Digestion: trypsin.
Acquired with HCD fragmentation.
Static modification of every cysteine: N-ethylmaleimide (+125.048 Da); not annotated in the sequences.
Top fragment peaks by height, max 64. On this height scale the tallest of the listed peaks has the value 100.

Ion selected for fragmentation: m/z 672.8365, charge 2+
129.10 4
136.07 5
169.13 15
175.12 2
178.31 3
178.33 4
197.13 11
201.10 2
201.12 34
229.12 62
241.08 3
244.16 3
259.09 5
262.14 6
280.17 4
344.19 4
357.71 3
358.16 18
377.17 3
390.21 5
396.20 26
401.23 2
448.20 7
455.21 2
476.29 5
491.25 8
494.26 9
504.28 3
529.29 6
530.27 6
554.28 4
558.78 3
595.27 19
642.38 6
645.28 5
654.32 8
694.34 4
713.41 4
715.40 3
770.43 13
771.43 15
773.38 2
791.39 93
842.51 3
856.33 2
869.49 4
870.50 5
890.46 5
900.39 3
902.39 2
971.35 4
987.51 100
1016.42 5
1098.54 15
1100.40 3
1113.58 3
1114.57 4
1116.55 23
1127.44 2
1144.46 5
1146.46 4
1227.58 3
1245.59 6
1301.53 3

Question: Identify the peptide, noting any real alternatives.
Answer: {"VEEPVPVFADDK": "almost certain, 99%"}

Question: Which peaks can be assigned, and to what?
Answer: 987.51 = y9; 791.39 = y7; 229.12 = b2; 201.12 = a2; 396.20 = y7++; 1116.55 = y10; 595.27 = y5; 358.16 = b3; 1098.54 = y10-H2O; 169.13 = int PV-CO; 197.13 = int PV; 494.26 = y9++; 448.20 = y4; 1245.59 = y11; 259.09 = int EE; 890.46 = y8; 645.28 = int PVFADD; 694.34 = y6; 129.10 = y1-H2O; 554.28 = b5; 344.19 = int PVF; 377.17 = y3; 558.78 = y10++; 1227.58 = y11-H2O; 241.08 = int EE-H2O; 455.21 = b4; 773.38 = y7-H2O

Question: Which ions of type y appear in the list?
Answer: y3, y4, y5, y6, y7, y8, y9, y10 and y11.

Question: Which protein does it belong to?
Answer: BY PROTMAP: gi|342320803|gb|EGU12742.1| Proteophosphoglycan ppg4 [Rhodotorula glutinis ATCC 204091] (FGENESH: predicted gene_17.33, A0A0K3CNY4, Rhodotorula toruloides), residues 7 to 18.

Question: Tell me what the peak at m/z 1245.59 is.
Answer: m/z 1245.59 is labelled y11, which refers to the last 11 residues (EEPVPVFADDK), charge 1+.